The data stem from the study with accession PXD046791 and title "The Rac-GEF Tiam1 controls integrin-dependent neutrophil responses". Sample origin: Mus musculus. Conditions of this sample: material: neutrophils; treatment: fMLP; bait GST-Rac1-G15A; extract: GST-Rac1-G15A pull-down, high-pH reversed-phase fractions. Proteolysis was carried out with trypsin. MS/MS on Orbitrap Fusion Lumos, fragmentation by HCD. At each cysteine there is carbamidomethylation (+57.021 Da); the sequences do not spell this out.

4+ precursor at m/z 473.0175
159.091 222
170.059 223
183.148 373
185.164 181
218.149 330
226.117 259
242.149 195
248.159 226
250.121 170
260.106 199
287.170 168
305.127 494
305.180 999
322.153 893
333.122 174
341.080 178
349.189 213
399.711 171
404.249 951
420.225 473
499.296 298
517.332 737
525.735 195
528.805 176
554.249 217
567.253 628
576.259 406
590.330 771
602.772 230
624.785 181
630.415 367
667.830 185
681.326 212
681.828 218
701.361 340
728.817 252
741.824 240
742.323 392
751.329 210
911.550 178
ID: EKKLTPITYPQGLAMAK (good, 90%)
Intensity explained: 20% | Cleavages seen: 5 of 16 | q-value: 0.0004 | Protein: Ras-related C3 botulinum toxin substrate 1 (Rac1, P63001) | Residues: 131-147
Labelled peaks:
y2	218.149
y3	349.189
y8-NH3^2	399.711
y4	420.225
b9-H2O^2	528.805
y6	590.330
y7-NH3	701.361
b8	911.550